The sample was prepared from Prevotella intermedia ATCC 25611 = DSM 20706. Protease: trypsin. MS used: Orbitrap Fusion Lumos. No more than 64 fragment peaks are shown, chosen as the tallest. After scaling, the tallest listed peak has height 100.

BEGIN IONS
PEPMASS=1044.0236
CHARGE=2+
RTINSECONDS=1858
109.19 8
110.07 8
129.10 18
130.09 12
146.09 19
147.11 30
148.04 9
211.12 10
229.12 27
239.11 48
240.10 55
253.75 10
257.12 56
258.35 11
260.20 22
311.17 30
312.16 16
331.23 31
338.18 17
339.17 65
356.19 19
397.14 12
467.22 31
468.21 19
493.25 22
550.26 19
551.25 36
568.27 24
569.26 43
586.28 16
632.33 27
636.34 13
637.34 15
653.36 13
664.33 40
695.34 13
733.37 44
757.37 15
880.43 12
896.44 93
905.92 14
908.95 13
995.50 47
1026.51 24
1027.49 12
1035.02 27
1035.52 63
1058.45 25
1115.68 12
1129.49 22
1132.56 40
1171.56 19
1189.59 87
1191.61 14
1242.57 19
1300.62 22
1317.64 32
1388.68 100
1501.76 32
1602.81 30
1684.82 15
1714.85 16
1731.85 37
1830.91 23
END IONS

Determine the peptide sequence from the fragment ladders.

Neutral mass 2086.033 Da (precursor m/z 1044.0236, 2+).

In the y series, reading runs from the C-terminus and begins at water plus a proton (19.018):
y1 147.11: +128.09 = K
y2 260.20: +113.09 = L/I
y3 331.23: +71.03 = A
y? 632.33: +301.10 = possibly D + W (order not shown)
y? 733.37: +101.04 = T
y? 896.44: +163.07 = Y
y? 995.50: +99.06 = V
y? 1132.56: +137.06 = H
y? 1189.59: +57.03 = G
y? 1317.64: +128.05 = Q
y? 1388.68: +71.04 = A
y? 1501.76: +113.08 = L/I
y? 1602.81: +101.05 = T
y? 1731.85: +129.04 = E
y? 1830.91: +99.06 = V
Remaining mass between the last y ion and MH+: 256.13 = maybe Q + Q

b ions, from the N-terminus, starting at a proton (1.007):
b2 257.12: +256.11 = maybe Q + Q
b3 356.19: +99.07 = V
b5 586.28: +230.09 = possibly E + T, or M + V (order not shown)
b? 1191.61: +605.33 = a gap (residues unknown)

These singly charged ions give only part of the sequence: <256.11>VETLAQGHVYT<301.10>ALK. Leu and Ile weigh the same, so both are written L.

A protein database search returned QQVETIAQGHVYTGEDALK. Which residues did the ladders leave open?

256.11 = QQ (calculated 256.117)
301.10 = GED (calculated 301.091)
Calculated mass 2086.033 Da; observed 2086.033 Da.

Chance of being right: 0.99
Fragment assignments:
y13	1388.68
y8	896.44
y11	1189.59
b3-NH3	339.17
p-NH3(2+)	1035.52
b2	257.12
b2-NH3	240.10
b2-H2O	239.11
y9	995.50
y7	733.37
b5-NH3	569.26
y10	1132.56
y16	1731.85
y12	1317.64
y14	1501.76
y3	331.23
b4-H2O	467.22
y15	1602.81
y1	147.11
int VE	229.12
p-H2O(2+)	1035.02
y6	632.33
b5-H2O	568.27
y17	1830.91
y12-NH3	1300.62
y2	260.20
b4-NH3	468.21
b3	356.19
y1-H2O	129.10
b3-H2O	338.18
y16-NH3	1714.85
b5	586.28
b17-NH3(2+)	905.92
b11	1191.61
y1-NH3	130.09
immonium H	110.07